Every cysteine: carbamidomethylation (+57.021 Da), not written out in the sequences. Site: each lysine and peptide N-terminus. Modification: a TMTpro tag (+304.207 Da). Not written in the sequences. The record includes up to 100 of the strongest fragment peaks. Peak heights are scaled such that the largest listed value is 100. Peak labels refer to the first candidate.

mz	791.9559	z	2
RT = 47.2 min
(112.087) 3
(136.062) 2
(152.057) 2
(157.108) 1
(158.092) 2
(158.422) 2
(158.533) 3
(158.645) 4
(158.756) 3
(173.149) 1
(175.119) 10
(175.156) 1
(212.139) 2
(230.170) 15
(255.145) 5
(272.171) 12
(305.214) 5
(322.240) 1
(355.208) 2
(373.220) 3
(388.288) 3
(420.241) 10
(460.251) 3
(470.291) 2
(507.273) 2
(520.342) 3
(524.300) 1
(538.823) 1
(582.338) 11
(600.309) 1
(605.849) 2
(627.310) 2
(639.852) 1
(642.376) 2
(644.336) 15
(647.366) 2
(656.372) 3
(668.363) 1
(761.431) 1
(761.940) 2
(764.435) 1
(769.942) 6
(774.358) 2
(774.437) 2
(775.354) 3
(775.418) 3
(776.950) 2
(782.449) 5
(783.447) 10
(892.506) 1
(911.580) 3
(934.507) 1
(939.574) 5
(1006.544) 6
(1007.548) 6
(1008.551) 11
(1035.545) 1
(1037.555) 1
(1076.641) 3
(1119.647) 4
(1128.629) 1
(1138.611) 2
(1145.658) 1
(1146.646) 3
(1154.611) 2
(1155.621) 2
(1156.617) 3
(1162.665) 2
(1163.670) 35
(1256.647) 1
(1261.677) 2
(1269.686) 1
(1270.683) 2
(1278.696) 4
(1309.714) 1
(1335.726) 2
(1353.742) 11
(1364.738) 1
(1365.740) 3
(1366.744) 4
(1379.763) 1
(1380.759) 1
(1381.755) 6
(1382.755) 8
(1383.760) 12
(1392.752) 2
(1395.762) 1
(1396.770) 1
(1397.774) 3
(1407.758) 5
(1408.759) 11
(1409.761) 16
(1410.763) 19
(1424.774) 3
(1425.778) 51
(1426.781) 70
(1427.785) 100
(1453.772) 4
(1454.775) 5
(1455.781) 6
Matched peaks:
ion	m/z
y1	175.119
y2	272.171
y3	373.220
y4	460.251
y6	644.336
y7	1076.641
y7(2+)	538.823
y8	1163.670
y8(2+)	582.338
b1	420.241
b2	507.273
b3	939.574
b6(2+)	605.849
b7(2+)	656.372
y1-H2O	157.108
y1-NH3	158.092
y2-NH3	255.145
y3-H2O	355.208
y6-NH3	627.310
y8-H2O	1145.658
y8-NH3	1146.646
b7-H2O(2+)	647.366
a3	911.580
precursor-NH3(2+)	783.447
imm. R-NH3	112.087
whole tag	305.214
Candidate: DSKPSSTPR
Confidence: confident
Modified residues: only the fixed ones
Formula: C55[13C]14H117N15[15N]4O22
Theoretical neutral mass: 1581.8972 Da
Error: +0.1 ppm
Protein: Nucleophosmin (NPM1, P06748)
Protein positions: 213-221
Observed mass: 1581.897 Da
Residues whose order the peaks leave open: P4-S5

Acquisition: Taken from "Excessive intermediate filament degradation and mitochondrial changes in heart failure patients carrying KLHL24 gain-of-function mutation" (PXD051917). The sample derives from Homo sapiens. Enzyme used for proteolysis: trypsin. Instrument: Orbitrap Exploris 480; fragmentation: HCD.